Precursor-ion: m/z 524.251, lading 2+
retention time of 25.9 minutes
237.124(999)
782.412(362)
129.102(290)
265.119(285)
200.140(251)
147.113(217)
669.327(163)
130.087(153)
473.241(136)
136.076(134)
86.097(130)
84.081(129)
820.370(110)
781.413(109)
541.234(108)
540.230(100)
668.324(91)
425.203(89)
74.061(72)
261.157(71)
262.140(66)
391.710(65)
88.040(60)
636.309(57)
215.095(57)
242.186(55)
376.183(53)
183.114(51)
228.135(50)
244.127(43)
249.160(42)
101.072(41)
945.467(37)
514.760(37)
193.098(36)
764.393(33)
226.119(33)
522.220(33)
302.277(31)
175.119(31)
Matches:
* NLDETVDNK | confident, 99%
Matched intensity: 33%; Bond coverage: 4 of 8; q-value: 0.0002; Neutral mass: 1046.487 Da
Marked peaks: 74.061 (imm. T), 84.081 (imm. K-NH3), 86.097 (imm. L/I), 88.040 (imm. D), 129.102 (y1-H2O), 130.087 (y1-NH3), 147.113 (y1), 200.140 (a2), 228.135 (b2), 244.127 (y2-NH3), 261.157 (y2), 376.183 (y3), 820.370 (y7)
Probable second peptide in the scan: TYLKDYDK [z=2] - 262.140 (y2), 265.119 (b2), 425.203 (y3), 540.230 (y4), 668.324 (y5), 781.413 (y6)

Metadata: This sample is of Ectocarpus siliculosus origin. Sample details: strain: Ec32; material: histones from isolated nuclei; extract: acid-extracted histones, SDS-PAGE gel band, protease digest. enzyme=trypsin. Mass spectrometer: Q Exactive HF-X. Fragmentation method: HCD.